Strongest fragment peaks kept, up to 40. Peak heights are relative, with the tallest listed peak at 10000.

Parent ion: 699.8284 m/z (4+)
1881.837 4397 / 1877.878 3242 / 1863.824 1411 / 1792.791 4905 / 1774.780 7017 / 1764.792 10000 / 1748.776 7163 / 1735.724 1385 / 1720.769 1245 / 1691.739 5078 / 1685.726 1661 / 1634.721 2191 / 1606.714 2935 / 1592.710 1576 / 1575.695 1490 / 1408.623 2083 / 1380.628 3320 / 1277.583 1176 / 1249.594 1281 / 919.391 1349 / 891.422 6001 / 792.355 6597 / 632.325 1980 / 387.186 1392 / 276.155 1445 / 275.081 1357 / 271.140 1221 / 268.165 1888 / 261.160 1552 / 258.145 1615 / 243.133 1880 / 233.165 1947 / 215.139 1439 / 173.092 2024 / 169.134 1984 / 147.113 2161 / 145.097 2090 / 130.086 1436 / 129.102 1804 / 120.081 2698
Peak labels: -
Best candidate: none found
Precursor neutral mass: 2795.284 Da

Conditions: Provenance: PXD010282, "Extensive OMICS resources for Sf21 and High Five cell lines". Species in the dataset: Spodoptera frugiperda and Trichoplusia ni. Protein cleavage by trypsin. The software merged each recognised isotope cluster into one peak at charge 1.